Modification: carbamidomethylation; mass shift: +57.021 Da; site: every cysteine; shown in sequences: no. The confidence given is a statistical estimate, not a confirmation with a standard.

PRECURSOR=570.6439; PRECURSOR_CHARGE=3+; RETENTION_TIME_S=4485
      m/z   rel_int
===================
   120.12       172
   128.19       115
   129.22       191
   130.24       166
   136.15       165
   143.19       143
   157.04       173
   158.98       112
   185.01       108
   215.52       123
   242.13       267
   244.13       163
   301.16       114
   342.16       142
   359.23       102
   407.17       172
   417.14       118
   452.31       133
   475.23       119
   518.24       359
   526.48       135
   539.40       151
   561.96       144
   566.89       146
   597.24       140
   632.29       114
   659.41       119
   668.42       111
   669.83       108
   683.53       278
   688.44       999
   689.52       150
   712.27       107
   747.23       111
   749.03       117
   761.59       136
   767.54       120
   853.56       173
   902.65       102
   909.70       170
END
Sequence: AGLAPEDLAAIGITNQR - 99%
Molecular formula: C73H124N22O25
Calculated mass: 1708.9108 Da
Precursor mass error: -0.5 ppm
Matched intensity: 38%
Backbone bonds with an ion: 7 of 16
Source protein: Glycerol kinase (glpK, A9W8T7)
Position in protein: 66-82
Taxon: Methylorubrum extorquens
Precursor neutral mass: 1708.910 Da
Annotation: y6 = 688.44 | y4 = 518.24 | b3 = 242.13 | b2 = 129.22 | b10 = 909.70 | b6 = 539.40 | y6 iso1 = 689.52 | b13++ = 597.24 | b8 = 767.54

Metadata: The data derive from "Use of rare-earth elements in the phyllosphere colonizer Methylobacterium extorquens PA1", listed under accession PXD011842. The biological material was derived from Methylorubrum extorquens PA1. Sample details: strain: PA1; material: bacterial cells. The proteins had been digested by trypsin. Instrument: Orbitrap Fusion, HCD. MS2 resolution: low (0.5 m/z tolerance).